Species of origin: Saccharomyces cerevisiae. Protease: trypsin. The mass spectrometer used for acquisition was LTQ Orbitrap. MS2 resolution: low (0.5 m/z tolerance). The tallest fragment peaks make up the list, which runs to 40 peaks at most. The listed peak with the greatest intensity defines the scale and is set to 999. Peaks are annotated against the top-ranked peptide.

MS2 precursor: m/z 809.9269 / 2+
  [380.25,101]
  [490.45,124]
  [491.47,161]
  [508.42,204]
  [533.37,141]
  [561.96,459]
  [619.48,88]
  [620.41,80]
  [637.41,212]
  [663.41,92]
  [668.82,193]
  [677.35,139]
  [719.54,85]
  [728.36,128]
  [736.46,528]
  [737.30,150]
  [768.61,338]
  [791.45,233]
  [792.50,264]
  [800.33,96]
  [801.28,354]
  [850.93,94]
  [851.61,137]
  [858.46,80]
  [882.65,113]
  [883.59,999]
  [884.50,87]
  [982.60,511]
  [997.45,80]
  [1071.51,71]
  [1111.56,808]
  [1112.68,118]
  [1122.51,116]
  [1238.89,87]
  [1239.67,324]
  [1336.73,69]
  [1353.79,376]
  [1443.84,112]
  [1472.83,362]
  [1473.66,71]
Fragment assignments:
380.25 y3
508.42 y4
637.41 y5
736.46 y6
851.61 y7
728.36 y12++
768.61 b6
883.59 b7
982.60 b8
1111.56 b9
1239.67 b10
1353.79 b11
677.35 b11++
490.45 y4-H2O
619.48 y5-H2O
1336.73 b11-NH3
491.47 b4 or y4-NH3
719.54 y6-NH3 or y12-H2O++
801.28 p-H2O++
737.30 y6 iso1
884.50 b7 iso1
1112.68 b9 iso1
Ranked matches:
#1 YLVDR[Label:13C(6)]DDVEQNLK[Label:13C(6)] - confident
Modifications: a heavy SILAC label on R5 and a heavy SILAC label on K13
Chemical formula: C57[13C]12H111N19O25
Precursor error: -0.5 ppm
Source protein: Inositol phosphorylceramide synthase regulatory subunit KEI1 (KEI1, Q06346)
Neutral mass: 1617.839 Da